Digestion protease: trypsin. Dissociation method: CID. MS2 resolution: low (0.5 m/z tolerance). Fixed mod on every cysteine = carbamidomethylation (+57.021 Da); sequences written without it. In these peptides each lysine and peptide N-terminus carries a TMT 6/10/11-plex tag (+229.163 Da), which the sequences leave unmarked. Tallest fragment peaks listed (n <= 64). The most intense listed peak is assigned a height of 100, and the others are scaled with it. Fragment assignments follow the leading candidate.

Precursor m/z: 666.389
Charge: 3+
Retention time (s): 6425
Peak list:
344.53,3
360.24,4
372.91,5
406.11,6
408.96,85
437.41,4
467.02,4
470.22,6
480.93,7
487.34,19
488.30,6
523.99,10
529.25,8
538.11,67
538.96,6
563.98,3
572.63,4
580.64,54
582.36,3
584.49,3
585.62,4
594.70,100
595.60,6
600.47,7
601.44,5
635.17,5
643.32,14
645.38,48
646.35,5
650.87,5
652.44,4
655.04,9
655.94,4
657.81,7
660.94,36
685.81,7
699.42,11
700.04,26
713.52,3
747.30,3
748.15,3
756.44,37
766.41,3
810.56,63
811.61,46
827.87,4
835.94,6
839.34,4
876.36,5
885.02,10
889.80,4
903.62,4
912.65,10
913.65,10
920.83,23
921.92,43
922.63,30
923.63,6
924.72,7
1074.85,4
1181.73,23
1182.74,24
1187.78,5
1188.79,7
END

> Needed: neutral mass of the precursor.
1996.145 Da, obtained as 3 × (m/z − 1.00728).

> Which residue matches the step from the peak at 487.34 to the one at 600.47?
The gap comes to 113.13. The residue that fits is leucine or isoleucine (L/I), residue mass 113.08.

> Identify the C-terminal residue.
Arginine (R)

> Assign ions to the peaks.
- 487.34: y4
- 600.47: y5
- 713.52: y6
- 810.56: y7
- 1181.73: y11
- 408.96: b3(2+)
- 1074.85: b6
- 538.11: b6(2+)
- 1187.78: b7
- 594.70: b7(2+)
- 643.32: b8(2+)
- 699.42: b9(2+)
- 756.44: b10(2+)
- 488.30: y4+i

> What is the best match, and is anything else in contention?
NKDGSNLPILPSQR (near certain, 99%)